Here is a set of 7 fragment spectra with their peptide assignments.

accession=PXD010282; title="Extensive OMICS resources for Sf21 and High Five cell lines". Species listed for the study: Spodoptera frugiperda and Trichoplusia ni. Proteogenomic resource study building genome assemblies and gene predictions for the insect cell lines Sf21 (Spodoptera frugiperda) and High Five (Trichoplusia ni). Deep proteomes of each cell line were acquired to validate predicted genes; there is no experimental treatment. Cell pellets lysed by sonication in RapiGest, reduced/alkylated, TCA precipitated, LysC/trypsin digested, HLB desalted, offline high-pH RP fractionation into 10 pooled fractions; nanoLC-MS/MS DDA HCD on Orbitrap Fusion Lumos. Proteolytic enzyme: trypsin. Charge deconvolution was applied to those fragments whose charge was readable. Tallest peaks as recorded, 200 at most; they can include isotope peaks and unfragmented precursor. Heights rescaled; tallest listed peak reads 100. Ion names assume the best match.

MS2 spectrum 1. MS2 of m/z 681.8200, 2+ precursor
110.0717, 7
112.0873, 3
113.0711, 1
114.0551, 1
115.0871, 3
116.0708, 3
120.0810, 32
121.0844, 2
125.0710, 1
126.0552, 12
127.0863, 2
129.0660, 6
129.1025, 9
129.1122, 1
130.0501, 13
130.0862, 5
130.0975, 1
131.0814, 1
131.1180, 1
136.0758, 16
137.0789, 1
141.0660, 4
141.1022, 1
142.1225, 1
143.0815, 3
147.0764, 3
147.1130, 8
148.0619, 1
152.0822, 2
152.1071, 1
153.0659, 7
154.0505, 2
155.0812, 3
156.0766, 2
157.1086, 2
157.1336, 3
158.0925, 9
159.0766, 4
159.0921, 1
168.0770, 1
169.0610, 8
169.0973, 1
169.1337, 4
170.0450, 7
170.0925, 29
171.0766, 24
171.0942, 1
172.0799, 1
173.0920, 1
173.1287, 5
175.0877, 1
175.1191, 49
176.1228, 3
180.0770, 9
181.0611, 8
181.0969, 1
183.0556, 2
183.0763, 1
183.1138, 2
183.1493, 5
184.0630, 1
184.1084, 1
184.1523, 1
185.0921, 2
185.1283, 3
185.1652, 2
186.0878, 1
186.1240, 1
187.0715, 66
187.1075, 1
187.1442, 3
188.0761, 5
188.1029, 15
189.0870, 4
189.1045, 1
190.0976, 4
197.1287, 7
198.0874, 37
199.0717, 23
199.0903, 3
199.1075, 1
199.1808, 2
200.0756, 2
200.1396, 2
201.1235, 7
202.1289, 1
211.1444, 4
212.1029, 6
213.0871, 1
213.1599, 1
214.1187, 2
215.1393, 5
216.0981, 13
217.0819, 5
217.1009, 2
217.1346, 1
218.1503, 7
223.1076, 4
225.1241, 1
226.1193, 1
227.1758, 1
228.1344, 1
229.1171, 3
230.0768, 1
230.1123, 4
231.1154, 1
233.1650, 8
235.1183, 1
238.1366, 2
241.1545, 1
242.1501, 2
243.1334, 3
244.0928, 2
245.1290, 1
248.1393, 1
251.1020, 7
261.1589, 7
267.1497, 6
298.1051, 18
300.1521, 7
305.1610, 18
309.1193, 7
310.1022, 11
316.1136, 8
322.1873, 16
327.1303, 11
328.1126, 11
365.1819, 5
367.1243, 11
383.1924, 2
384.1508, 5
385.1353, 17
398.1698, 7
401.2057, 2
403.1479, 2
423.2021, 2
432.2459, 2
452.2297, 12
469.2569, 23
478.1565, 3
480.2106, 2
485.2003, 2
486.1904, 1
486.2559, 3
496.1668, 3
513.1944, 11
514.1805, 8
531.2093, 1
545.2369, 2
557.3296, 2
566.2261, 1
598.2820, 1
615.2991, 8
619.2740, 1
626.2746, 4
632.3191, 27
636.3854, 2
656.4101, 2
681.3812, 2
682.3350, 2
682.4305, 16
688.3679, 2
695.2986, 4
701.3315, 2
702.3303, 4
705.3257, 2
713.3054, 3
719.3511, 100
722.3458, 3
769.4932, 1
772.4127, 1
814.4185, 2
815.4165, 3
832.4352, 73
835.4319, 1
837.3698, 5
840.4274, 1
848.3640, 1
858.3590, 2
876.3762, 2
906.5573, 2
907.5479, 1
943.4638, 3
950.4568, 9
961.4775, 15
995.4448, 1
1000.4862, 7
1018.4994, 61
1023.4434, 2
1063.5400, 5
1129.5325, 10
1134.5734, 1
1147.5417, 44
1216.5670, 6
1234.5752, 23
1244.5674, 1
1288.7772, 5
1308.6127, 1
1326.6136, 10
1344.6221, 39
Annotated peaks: y1 +R at 175.1191; y2 +F at 322.1873; y3 +F at 469.2569; y4 +Y at 632.3191; y5 +S at 719.3511; y6 +I at 832.4352; y7 +E at 961.4775; y8 +G at 1018.4994; y9 +E at 1147.5417; y10 +S at 1234.5752; b2 +QS at 216.0981; b5 +EGE at 531.2093; y1-H2O at 157.1086; y1-NH3 at 158.0925; y2-NH3 at 305.1610; y3-NH3 at 452.2297; y5-NH3 at 702.3303; y6-H2O at 814.4185; y6-NH3 at 815.4165; y7-H2O at 943.4638; y8-H2O at 1000.4862; y9-H2O at 1129.5325; y10-H2O at 1216.5670; b2-H2O at 198.0874; b2-NH3 at 199.0717; b3-H2O at 327.1303; b3-NH3 at 328.1126; b4-H2O at 384.1508; b4-NH3 at 385.1353; b5-H2O at 513.1944; b5-NH3 at 514.1805; b6-H2O at 626.2746; b7-H2O at 713.3054; b8-H2O at 876.3762; b9-H2O at 1023.4434; a2 at 188.1029; EG-CO internal at 159.0766; EG-H2O internal at 169.0610; IS-CO internal at 173.1287; IS-H2O internal at 183.1138; EG internal at 187.0715; SE-CO internal at 189.0870; IS internal at 201.1235; EI-CO internal at 215.1393; SE internal at 217.0819; SY-CO internal at 223.1076; EI-H2O internal at 225.1241; EI internal at 243.1334; SY internal at 251.1020; EGE-H2O internal at 298.1051; EGE internal at 316.1136; SYF internal at 398.1698; SEGE internal at 403.1479; SYFF internal at 545.2369; R-NH3 immonium at 112.0873; F immonium at 120.0810; R immonium at 129.1122; Y immonium at 136.0758; F immonium 13C at 121.0844; Y immonium 13C at 137.0789; y1 13C at 176.1228; EG internal 13C at 188.0761; a2 13C at 189.1045; b2-H2O 13C at 199.0903; IS internal 13C at 202.1289; b2 13C at 217.1009
Best match: QSEGEISYFFR (99%)
Matched intensity: 64%; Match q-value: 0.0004

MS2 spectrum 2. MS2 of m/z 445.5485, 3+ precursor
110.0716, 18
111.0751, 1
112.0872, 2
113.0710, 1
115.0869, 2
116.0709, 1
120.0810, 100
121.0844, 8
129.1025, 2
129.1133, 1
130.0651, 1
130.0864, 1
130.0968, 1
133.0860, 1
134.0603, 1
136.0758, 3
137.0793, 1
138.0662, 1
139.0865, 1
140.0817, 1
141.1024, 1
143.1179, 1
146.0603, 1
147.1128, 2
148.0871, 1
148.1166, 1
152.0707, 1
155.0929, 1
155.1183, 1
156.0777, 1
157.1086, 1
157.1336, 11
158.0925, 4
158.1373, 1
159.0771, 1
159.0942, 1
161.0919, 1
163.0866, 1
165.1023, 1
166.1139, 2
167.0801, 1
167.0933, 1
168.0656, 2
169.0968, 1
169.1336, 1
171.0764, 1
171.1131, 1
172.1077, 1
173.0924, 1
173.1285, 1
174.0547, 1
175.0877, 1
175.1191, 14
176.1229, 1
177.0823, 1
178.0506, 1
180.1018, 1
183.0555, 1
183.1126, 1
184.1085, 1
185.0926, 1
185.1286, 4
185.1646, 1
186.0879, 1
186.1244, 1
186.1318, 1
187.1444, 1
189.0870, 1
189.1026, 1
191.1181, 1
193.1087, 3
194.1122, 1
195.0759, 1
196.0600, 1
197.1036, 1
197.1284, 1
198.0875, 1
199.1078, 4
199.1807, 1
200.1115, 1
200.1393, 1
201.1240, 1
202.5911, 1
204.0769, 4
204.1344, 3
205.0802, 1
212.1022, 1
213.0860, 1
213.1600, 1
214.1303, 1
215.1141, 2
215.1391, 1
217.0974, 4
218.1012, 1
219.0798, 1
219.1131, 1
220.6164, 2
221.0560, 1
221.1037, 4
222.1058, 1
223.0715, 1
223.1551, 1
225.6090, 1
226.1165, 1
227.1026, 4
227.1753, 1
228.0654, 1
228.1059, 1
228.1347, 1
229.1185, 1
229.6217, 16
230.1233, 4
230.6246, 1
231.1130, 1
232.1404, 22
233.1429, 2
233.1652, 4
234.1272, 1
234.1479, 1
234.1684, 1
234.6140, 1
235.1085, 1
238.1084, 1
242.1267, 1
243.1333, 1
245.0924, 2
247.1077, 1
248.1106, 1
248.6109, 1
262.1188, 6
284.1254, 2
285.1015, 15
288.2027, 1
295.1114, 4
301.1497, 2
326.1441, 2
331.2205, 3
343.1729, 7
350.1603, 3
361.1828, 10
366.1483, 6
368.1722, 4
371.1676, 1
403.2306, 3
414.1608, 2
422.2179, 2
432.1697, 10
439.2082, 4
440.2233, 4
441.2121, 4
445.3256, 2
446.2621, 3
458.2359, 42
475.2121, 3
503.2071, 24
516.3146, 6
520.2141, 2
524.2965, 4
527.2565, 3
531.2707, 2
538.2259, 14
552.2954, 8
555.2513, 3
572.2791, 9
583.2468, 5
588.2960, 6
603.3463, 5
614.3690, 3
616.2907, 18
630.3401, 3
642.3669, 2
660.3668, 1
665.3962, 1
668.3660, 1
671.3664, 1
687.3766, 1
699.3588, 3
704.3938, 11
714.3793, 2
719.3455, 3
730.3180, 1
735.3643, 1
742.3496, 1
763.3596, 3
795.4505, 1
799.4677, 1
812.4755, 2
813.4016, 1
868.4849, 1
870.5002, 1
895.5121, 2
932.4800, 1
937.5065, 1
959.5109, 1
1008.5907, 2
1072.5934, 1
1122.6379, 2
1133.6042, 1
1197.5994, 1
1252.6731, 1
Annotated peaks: y1 +R at 175.1191; y2 +G at 232.1404; y3 +E at 361.1828; y4 +P at 458.2359; y4++ at 229.6217; y5 +N at 572.2791; y6 +F at 719.3455; b2 +HM[Oxidation] at 285.1015; b3 +F at 432.1697; b4 +A at 503.2071; b5 +L at 616.2907; b6 +F at 763.3596; b7++ +N at 439.2082; y1-H2O at 157.1086; y1-NH3 at 158.0925; y2-H2O at 214.1303; y2-NH3 at 215.1141; y3-H2O at 343.1729; y4-H2O at 440.2233; y4-NH3 at 441.2121; y4-H2O++ at 220.6164; y5-NH3 at 555.2513; b2-CH4SO at 221.1037; b3-CH4SO at 368.1722; b3-H2O at 414.1608; b5-CH4SO at 552.2954; b6-CH4SO at 699.3588; b7-CH4SO at 813.4016; a4 at 475.2121; a5 at 588.2960; a6 at 735.3643; AL-CO internal at 157.1336; NP-CO internal at 184.1085; AL internal at 185.1286; FA-CO internal at 191.1181; PE-CO internal at 199.1078; NP internal at 212.1022; FA internal at 219.1131; PE internal at 227.1026; FN internal at 262.1188; PEG internal at 284.1254; M[Oxidation]F internal at 295.1114; M[Oxidation]FA internal at 366.1483; H immonium at 110.0716; R-NH3 immonium at 112.0872; F immonium at 120.0810; R immonium at 129.1133; H immonium 13C at 111.0751; F immonium 13C at 121.0844; AL-CO internal 13C at 158.1373; y1-NH3 13C at 159.0942; y1 13C at 176.1229; PE-CO internal 13C at 200.1115; b2-CH4SO 13C at 222.1058; PE internal 13C at 228.1059; y4++ 13C at 230.1233; y4++ 13C2 at 230.6246; y2 13C at 233.1429
Best match: HM[Oxidation]FALFNPEGR (99%)
Matched intensity: 70%; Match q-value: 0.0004

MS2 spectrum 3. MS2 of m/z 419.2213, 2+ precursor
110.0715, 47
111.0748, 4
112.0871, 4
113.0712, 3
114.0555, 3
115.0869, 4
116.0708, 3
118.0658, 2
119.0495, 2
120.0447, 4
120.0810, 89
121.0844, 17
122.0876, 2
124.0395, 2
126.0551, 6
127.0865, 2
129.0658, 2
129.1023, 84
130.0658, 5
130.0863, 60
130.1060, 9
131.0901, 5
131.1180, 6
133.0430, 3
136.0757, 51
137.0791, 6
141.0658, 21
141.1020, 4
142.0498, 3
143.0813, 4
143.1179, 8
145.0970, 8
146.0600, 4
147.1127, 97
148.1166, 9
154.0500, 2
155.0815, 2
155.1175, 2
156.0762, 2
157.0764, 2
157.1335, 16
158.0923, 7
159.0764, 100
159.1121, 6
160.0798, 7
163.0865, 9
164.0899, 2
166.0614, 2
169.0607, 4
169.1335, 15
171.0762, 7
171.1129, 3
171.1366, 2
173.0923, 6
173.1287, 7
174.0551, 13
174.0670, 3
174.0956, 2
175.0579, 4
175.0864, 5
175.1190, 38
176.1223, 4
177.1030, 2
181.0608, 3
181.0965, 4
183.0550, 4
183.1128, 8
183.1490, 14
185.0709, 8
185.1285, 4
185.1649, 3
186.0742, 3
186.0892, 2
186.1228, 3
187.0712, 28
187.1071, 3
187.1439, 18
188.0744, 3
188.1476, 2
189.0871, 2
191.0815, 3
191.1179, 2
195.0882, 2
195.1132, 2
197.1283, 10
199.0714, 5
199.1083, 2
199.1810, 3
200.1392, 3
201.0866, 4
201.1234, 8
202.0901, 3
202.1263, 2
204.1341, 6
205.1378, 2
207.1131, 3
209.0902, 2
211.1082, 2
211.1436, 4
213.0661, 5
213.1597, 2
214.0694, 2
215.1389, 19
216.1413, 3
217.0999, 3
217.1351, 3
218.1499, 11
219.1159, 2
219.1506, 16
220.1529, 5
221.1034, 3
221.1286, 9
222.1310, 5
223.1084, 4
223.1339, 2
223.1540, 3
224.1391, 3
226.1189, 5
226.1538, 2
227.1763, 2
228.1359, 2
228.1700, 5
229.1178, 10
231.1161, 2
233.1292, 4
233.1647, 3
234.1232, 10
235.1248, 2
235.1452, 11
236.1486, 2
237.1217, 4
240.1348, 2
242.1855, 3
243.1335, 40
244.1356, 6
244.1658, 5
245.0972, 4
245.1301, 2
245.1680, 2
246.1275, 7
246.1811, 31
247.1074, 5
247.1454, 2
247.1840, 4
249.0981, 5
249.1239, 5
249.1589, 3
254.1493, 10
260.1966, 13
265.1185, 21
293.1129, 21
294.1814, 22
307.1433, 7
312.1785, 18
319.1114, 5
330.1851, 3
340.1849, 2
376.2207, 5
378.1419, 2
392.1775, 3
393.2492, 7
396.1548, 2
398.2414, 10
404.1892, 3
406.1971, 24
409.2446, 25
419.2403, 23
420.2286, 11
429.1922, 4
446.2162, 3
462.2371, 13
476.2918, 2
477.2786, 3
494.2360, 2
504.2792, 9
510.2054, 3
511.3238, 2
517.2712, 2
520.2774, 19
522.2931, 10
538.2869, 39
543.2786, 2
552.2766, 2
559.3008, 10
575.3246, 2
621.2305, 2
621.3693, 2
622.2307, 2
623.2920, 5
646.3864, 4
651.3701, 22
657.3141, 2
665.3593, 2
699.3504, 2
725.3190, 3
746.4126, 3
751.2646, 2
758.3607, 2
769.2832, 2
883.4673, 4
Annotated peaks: y1 +K at 147.1127; y2 +V at 246.1811; y3 +Y at 409.2446; y4 +E at 538.2869; y5 +I at 651.3701; b2 +DA at 187.0712; y1-H2O at 129.1023; y1-NH3 at 130.0863; y2-H2O at 228.1700; y4-H2O at 520.2774; b2-H2O at 169.0607; a2 at 159.0764; IEY internal at 406.1971; Y immonium at 136.0757; y1-H2O 13C at 130.1060; y1-NH3 13C at 131.0901; Y immonium 13C at 137.0791; y1 13C at 148.1166; a2 13C at 160.0798; b2 13C at 188.0744; y2 13C at 247.1840
Best match: DAIEYVK (95%)
Matched intensity: 36%; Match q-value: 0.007

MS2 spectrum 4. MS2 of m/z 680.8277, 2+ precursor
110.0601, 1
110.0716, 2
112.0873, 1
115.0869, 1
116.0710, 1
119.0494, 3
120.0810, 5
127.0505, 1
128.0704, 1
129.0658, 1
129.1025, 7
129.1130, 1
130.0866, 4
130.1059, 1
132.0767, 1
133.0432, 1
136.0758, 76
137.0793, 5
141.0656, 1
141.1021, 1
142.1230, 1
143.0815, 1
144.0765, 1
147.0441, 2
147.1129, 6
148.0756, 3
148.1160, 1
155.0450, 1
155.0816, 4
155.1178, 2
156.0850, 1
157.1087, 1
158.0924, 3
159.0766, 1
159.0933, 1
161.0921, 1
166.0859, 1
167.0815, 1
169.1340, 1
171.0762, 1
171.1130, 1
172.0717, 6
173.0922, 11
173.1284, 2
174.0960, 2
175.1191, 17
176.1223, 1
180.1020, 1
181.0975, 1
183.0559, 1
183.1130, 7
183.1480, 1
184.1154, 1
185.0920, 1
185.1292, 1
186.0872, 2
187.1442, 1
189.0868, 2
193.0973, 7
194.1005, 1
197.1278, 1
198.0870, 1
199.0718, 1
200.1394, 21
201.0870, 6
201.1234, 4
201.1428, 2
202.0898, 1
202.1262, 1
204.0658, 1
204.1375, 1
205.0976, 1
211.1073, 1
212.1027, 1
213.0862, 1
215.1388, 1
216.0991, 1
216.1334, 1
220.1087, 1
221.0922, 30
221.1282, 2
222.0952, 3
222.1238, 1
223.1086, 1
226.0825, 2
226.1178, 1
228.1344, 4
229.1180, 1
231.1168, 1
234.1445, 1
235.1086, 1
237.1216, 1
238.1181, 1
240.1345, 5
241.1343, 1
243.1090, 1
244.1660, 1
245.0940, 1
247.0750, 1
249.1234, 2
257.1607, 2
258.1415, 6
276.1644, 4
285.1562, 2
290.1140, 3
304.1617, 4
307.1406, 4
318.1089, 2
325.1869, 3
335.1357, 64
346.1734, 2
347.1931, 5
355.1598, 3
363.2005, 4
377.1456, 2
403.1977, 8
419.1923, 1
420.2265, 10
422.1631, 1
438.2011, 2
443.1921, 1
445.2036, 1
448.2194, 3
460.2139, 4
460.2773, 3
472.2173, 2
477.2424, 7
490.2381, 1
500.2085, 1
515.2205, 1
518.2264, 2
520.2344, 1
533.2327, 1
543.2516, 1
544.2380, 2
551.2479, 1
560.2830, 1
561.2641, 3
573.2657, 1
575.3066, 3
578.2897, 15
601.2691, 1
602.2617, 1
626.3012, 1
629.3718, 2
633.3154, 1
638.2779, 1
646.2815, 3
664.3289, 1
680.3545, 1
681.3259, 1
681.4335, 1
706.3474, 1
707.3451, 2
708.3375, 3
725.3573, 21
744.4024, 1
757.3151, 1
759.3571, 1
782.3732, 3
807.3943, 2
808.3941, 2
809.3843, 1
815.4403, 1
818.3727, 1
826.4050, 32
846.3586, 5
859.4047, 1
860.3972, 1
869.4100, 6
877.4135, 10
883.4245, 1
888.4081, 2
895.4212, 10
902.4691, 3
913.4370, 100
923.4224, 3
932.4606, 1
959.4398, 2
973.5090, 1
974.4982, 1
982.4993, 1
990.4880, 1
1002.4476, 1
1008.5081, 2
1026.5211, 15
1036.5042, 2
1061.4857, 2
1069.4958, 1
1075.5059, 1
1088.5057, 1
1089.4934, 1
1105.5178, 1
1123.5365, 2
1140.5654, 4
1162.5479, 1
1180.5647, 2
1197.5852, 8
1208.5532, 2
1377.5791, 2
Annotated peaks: y1 +R at 175.1191; y2 +T at 276.1644; y3 +S at 363.2005; y4 +N at 477.2424; y5 +T at 578.2897; y6 +F at 725.3573; y7 +T at 826.4050; y8 +S at 913.4370; y9 +I at 1026.5211; y10 +N at 1140.5654; y11 +G at 1197.5852; b2 +YG at 221.0922; b3 +N at 335.1357; b4 +I at 448.2194; y1-H2O at 157.1087; y1-NH3 at 158.0924; y3-NH3 at 346.1734; y4-NH3 at 460.2139; y5-H2O at 560.2830; y5-NH3 at 561.2641; y6-H2O at 707.3451; y6-NH3 at 708.3375; y7-NH3 at 809.3843; y8-H2O at 895.4212; y9-H2O at 1008.5081; y10-NH3 at 1123.5365; y11-NH3 at 1180.5647; b3-NH3 at 318.1089; b5-NH3 at 518.2264; a2 at 193.0973; a3 at 307.1406; a4 at 420.2265; GN-CO internal at 144.0765; ST-CO internal at 161.0921; ST-H2O internal at 171.0762; GN internal at 172.0717; IS-CO internal at 173.1284; IS-H2O internal at 183.1130; ST internal at 189.0868; TN-H2O internal at 198.0870; NI-CO internal at 200.1394; IS internal at 201.1234; TN internal at 216.0991; TF-CO internal at 221.1282; NI internal at 228.1344; TF internal at 249.1234; GNI internal at 285.1562; R-NH3 immonium at 112.0873; F immonium at 120.0810; R immonium at 129.1130; Y immonium at 136.0758; Y immonium 13C at 137.0793; y1 13C at 176.1223; IS-H2O internal 13C at 184.1154; a2 13C at 194.1005; NI-CO internal 13C at 201.1428; IS internal 13C at 202.1262; b2 13C at 222.0952
Best match: YGNISTFTNSTR (99%)
Matched intensity: 69%; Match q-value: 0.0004

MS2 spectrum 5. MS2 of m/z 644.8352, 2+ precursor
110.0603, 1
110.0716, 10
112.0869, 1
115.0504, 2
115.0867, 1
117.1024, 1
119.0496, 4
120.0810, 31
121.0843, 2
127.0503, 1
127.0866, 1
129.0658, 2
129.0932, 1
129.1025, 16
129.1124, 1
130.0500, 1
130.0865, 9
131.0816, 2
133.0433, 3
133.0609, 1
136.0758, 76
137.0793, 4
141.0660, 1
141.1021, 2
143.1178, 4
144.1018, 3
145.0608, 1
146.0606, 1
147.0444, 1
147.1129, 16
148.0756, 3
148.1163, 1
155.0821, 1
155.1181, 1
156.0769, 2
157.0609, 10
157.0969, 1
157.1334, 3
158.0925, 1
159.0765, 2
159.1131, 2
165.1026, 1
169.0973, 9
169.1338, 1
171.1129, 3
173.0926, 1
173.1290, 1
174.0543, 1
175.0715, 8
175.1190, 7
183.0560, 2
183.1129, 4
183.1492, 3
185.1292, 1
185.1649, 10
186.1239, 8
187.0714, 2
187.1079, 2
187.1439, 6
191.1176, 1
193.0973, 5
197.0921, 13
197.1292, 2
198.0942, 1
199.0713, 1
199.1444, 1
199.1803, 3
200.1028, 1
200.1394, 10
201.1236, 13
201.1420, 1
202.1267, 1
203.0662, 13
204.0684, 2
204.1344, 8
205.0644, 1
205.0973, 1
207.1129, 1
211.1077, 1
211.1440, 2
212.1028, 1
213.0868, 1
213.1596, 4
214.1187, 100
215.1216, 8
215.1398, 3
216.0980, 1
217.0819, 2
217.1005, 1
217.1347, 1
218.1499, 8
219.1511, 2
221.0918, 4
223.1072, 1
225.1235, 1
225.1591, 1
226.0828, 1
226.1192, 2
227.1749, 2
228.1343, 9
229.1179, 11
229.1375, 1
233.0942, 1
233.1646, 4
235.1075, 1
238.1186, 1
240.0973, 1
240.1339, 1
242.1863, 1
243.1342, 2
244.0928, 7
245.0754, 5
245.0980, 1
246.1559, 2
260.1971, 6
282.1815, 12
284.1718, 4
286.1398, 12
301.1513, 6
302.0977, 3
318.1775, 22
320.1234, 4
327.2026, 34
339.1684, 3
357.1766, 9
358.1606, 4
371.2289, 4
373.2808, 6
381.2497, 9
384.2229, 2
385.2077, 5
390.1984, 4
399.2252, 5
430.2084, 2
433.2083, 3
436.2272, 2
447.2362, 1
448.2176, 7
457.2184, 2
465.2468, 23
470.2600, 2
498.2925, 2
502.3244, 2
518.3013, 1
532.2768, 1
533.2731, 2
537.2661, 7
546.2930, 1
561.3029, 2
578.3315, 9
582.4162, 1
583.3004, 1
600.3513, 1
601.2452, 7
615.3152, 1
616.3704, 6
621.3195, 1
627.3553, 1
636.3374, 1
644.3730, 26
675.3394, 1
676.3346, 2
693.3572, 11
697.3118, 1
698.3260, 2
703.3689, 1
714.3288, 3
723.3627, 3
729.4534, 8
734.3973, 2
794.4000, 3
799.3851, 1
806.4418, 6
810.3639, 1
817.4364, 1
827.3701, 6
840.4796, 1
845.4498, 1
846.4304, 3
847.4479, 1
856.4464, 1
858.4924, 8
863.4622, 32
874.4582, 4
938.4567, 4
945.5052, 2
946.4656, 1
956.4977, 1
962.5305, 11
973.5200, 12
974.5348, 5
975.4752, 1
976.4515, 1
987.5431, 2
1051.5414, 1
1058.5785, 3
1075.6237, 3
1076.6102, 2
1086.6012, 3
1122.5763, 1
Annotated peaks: y1 +K at 147.1129; y2 +L at 260.1971; y3 +L at 373.2808; y4 +E at 502.3244; y5 +N at 616.3704; y6 +L at 729.4534; y7 +E at 858.4924; y8 +D at 973.5200; y9 +I at 1086.6012; b2 +SD at 203.0662; y1-H2O at 129.1025; y1-NH3 at 130.0865; y2-H2O at 242.1863; y7-H2O at 840.4796; y8-NH3 at 956.4977; a2 at 175.0715; y1 13C at 148.1163; b2 13C at 204.0684
Best match: SDIDELNELLK (90%)
Matched intensity: 12%; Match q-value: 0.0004

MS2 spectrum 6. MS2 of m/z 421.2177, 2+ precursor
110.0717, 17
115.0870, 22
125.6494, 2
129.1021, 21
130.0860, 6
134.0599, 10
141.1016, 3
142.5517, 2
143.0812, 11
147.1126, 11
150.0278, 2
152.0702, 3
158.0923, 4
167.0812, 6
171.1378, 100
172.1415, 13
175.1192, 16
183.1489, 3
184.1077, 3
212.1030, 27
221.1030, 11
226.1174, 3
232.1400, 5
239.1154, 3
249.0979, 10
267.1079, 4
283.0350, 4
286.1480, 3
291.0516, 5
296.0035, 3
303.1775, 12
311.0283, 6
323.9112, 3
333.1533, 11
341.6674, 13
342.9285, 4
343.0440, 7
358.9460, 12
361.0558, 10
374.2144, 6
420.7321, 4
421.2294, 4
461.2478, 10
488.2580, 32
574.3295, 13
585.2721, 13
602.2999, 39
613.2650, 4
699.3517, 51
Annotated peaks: y1 +R at 175.1192; y2 +G at 232.1400; y3 +A at 303.1775; y4 +A at 374.2144; y5 +N at 488.2580; y6 +N at 602.2999; y7 +P at 699.3517; b2 +AA at 143.0812; y1-NH3 at 158.0923; y3-NH3 at 286.1480; y6-NH3 at 585.2721; y7-NH3++ at 341.6674; a2 at 115.0870; PN-CO internal at 184.1077; PN internal at 212.1030
Best match: AAPNNAAGR (99%)
Matched intensity: 44%; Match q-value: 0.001

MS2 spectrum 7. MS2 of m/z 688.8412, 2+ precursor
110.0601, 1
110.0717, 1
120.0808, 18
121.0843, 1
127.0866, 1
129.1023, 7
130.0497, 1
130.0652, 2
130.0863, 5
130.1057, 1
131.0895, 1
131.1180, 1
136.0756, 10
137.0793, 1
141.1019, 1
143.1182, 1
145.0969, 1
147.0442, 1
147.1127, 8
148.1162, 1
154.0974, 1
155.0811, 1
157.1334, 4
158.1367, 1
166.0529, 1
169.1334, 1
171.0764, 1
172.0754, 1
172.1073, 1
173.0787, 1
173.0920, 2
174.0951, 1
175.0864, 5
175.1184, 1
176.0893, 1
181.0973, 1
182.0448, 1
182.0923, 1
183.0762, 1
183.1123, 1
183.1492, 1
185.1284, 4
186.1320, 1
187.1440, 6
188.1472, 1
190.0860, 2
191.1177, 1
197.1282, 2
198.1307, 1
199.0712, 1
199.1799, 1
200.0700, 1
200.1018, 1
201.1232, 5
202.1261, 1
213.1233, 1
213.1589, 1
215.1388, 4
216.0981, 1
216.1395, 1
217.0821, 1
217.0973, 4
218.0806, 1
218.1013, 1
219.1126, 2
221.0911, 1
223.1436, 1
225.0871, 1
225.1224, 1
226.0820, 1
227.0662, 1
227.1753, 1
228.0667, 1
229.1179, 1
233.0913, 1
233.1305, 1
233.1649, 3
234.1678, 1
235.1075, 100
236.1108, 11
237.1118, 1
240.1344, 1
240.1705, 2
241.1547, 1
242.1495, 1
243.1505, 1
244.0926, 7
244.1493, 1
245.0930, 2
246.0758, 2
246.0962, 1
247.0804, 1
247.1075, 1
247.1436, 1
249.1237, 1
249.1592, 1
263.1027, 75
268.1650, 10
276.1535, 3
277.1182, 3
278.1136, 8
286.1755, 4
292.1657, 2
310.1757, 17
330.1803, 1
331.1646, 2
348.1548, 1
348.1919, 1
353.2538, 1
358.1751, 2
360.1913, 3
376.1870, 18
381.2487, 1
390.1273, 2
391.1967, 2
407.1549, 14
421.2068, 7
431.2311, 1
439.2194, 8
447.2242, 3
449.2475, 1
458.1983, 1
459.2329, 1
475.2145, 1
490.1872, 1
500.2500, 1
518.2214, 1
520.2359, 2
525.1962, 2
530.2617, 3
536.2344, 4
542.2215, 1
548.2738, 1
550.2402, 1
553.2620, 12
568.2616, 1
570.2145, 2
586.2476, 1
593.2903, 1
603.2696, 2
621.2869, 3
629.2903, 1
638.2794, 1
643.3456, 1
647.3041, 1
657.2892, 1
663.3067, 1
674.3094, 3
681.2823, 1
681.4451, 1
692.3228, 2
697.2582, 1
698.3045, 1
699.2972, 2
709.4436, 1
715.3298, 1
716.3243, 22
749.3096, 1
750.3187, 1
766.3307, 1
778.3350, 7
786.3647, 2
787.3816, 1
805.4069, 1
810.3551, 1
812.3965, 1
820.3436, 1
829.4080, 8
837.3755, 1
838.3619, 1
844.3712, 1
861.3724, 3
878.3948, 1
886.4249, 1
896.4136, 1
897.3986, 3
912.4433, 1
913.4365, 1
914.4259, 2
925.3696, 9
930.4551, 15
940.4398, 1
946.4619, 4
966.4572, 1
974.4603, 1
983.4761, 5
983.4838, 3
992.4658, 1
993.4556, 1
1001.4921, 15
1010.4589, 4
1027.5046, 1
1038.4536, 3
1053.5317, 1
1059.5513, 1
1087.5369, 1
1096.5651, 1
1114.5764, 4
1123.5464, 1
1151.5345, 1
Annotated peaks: y1 +K at 147.1127; y2 +Y at 310.1757; y3 +E at 439.2194; y4 +N at 553.2620; y5 +Y at 716.3243; y6 +I at 829.4080; y7 +T at 930.4551; y8 +A at 1001.4921; y9 +L at 1114.5764; b2 +DF at 263.1027; b3 +L at 376.1870; b4 +A at 447.2242; b5 +T at 548.2738; y1-H2O at 129.1023; y1-NH3 at 130.0863; y2-H2O at 292.1657; y3-H2O at 421.2068; y4-NH3 at 536.2344; y5-NH3 at 699.2972; y7-H2O at 912.4433; y7-NH3 at 913.4365; y8-H2O at 983.4838; y9-H2O at 1096.5651; b3-H2O at 358.1751; b5-H2O at 530.2617; b6-H2O at 643.3456; a2 at 235.1075; a3 at 348.1919; AT-CO internal at 145.0969; AT-H2O internal at 155.0811; LA-CO internal at 157.1334; AT internal at 173.0920; LA internal at 185.1284; TI-CO internal at 187.1440; TI-H2O internal at 197.1282; TI internal at 215.1388; NE-CO internal at 216.0981; NE-H2O internal at 226.0820; NE internal at 244.0926; LAT-H2O internal at 268.1650; YN internal at 278.1136; LAT internal at 286.1755; IYN internal at 391.1967; YNE internal at 407.1549; IYNE internal at 520.2359; F immonium at 120.0808; Y immonium at 136.0756; F immonium 13C at 121.0843; y1-NH3 13C at 131.0895; Y immonium 13C at 137.0793; y1 13C at 148.1162; LA-CO internal 13C at 158.1367; AT internal 13C at 174.0951; LA internal 13C at 186.1320; TI-CO internal 13C at 188.1472; TI-H2O internal 13C at 198.1307; TI internal 13C at 216.1395; a2 13C at 236.1108; a2 13C2 at 237.1118; NE internal 13C at 245.0930; NE internal 13C2 at 246.0962
Best match: DFLATIYNEYK (99%)
Matched intensity: 75%; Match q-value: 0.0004